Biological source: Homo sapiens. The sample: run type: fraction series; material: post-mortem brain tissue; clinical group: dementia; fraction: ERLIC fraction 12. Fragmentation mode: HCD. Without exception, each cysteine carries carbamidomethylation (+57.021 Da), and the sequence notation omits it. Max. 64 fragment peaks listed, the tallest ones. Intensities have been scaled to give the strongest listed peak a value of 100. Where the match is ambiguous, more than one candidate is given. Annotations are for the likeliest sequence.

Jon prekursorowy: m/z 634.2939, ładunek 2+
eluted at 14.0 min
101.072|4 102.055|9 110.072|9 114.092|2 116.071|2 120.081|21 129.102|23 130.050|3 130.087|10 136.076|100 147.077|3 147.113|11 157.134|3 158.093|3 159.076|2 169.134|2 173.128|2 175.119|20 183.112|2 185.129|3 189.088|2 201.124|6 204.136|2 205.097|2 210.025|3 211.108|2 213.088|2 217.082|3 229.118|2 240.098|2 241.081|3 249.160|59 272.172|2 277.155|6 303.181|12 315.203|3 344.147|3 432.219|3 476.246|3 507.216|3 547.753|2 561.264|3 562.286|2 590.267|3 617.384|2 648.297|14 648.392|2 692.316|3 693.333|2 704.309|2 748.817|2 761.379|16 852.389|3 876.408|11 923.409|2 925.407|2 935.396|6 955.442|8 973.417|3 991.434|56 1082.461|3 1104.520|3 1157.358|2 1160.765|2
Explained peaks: Q immonium = 101.072, E immonium = 102.055, Y immonium = 136.076, y1-NH3 = 158.093, int. LS-CO = 173.128, y1 = 175.119, int. LS-H2O = 183.112, int. SE-CO = 189.088, int. LS = 201.124, int. SE = 217.082, int. ID = 229.118, a2 = 249.160, b2 = 277.155, y2 = 303.181, int. IDD = 344.147, y3 = 432.219, y4 = 561.264, y5 = 648.297, y6 = 761.379, y7 = 876.408, y8-H2O = 973.417, y8 = 991.434, y9 = 1104.520
Rank 1: YIDDLSEEQR, probability 99%
Monoisotopic mass: 1266.5728 Da; Intensity explained: 67%; Neutral mass: 1266.573 Da; Residues whose order the peaks leave open: none